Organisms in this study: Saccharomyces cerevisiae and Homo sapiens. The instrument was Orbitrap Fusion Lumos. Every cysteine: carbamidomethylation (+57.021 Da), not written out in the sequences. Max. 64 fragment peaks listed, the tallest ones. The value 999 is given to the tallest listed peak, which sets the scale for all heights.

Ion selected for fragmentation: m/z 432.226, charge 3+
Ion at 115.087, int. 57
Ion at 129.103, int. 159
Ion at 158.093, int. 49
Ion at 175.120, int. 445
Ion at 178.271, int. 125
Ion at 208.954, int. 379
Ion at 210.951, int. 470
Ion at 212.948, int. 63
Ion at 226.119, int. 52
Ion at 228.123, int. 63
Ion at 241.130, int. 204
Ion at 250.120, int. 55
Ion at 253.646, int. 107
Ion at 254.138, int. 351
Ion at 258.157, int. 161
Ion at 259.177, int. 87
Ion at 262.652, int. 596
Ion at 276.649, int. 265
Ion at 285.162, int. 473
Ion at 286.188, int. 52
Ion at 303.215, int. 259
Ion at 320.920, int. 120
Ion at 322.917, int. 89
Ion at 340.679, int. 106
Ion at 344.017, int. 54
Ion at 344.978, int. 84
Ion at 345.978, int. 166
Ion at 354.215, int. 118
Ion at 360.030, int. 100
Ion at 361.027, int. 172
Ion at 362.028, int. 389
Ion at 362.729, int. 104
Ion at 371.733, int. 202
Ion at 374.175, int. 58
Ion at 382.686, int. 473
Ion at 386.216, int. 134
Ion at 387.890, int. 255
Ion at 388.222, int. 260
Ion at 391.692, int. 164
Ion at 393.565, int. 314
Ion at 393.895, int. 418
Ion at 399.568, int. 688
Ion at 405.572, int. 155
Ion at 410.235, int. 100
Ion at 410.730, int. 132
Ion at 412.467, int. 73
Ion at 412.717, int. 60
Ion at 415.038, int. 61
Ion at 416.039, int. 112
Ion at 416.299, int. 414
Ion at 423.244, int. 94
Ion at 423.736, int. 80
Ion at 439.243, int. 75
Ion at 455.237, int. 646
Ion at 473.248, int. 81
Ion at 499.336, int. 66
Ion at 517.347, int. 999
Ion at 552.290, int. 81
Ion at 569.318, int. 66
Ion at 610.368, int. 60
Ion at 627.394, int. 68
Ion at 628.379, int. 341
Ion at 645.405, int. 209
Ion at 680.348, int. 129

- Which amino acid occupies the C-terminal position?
  R, that is, arginine.

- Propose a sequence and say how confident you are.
  TRQS[Phospho]PQTLKR
P(correct): 0.99

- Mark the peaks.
  158.09  y1-NH3
175.12  y1
226.12  PQ internal
228.12  b4-H3PO4(2+)
241.13  b2-NH3
258.16  b2
259.18  y4(2+)
276.65  b5-H3PO4(2+)
285.16  RQ internal
286.19  y2-NH3
303.22  y2
340.68  b6-H3PO4(2+)
362.73  y6-H2O(2+)
371.73  y6(2+)
386.22  b3
399.57  parent-H3PO4(3+)
416.30  y3
455.24  y7(2+)
499.34  y4-H2O
517.35  y4
552.29  b5-H3PO4
627.39  y5-H2O
628.38  y5-NH3
645.41  y5
680.35  b6-H3PO4

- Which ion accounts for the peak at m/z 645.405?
  The ion y5 accounts for m/z 645.405: the last 5 residues (QTLKR), charge 1+.